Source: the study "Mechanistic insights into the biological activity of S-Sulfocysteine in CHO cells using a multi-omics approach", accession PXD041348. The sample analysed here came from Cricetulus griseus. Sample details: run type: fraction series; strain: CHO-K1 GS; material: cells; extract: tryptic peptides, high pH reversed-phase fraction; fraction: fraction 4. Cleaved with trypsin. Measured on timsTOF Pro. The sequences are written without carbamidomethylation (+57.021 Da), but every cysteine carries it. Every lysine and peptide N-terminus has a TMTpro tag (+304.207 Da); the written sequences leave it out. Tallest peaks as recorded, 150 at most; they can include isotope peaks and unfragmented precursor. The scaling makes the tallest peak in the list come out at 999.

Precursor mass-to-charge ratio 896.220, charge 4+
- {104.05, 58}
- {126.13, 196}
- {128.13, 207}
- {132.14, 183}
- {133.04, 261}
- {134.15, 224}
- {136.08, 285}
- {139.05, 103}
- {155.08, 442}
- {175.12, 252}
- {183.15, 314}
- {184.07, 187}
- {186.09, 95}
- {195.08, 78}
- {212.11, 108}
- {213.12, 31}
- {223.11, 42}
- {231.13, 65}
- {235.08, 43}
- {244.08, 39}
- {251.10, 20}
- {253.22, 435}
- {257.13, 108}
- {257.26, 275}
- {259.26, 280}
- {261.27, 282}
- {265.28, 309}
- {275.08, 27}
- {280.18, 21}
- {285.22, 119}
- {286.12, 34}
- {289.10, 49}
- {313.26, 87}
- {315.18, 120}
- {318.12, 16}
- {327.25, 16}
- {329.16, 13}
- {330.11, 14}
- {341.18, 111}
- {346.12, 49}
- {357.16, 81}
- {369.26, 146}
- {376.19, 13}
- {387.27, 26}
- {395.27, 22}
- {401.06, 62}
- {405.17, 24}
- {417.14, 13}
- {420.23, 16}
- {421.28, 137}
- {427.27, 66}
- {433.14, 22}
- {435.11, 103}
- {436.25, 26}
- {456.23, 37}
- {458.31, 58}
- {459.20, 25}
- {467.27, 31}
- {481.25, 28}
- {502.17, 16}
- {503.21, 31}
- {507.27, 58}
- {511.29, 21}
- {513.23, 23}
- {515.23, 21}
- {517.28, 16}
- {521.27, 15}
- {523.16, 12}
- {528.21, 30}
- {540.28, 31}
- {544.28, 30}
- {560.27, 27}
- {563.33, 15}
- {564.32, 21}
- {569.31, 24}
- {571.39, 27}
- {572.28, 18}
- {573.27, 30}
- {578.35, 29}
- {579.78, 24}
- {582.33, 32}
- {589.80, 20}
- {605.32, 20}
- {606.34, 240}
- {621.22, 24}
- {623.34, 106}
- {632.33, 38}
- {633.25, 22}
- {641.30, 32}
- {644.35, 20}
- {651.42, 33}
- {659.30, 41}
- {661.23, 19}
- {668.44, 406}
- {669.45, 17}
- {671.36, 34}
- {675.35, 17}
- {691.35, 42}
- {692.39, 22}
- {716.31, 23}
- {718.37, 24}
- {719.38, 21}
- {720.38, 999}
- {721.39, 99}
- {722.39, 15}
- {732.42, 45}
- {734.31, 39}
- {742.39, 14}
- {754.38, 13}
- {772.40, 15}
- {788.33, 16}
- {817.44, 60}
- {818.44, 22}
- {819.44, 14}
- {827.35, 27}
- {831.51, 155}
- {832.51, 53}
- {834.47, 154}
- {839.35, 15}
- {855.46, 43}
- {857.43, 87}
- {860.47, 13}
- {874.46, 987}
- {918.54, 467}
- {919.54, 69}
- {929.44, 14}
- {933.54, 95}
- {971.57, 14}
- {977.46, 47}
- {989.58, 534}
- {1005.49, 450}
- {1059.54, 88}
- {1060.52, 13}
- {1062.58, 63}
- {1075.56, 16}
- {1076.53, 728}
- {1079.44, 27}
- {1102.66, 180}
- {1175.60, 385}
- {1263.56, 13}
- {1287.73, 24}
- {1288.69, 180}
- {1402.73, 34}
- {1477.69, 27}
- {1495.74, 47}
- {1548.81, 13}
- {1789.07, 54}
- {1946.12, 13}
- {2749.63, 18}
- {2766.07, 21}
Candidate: DSVNPGMAVLLGCGALSSTCGQLASYPLALVR (0.99)
Modified residues: only the fixed ones | Theoretical neutral mass: 3580.8376 Da | Share of listed intensity explained: 60% | Bond coverage: 20 of 31 | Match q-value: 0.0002 | Measured neutral mass: 3580.851 Da | Order taken from the database: D1-S2, L11-S18, T19-C20, G21-Q22, L30-V31
Ion assignments: b4 (720.38), b6 (874.46), b8 (1076.53), y9 (989.58), y8 (918.54), b7 (1005.49), int PG (155.08), y6 (668.44), b9 (1175.60), Imm-Y (136.08), Imm-C(cam) (133.04), y1 (175.12), b3 (606.34), reporter ion (134.15), reporter ion (128.13), reporter ion (126.13), reporter ion (132.14), b10 (1288.69), y10 (1102.66), y7 (831.51), y3-H2O (369.26), b4 iso1 (721.39), b6-NH3 (857.43), int PGMA (357.16), y8 iso1 (919.54), b5 (817.44), y4 (458.31), b2 (507.27), Imm-M (104.05), y7 iso1 (832.51), int CGQ (346.12), y6-NH3 (651.42), a3 (578.35), y5 (571.39), int GCG (275.08), y3 (387.27), int CGQL (459.20), y12 (1287.73), int PGMAVL (569.31), b5 iso1 (818.44), a4 (692.39), int PLAL (395.27), y6 iso1 (669.45), b4 iso2 (722.39), y9-H2O (971.57), b5 iso2 (819.44), y14 (1548.81)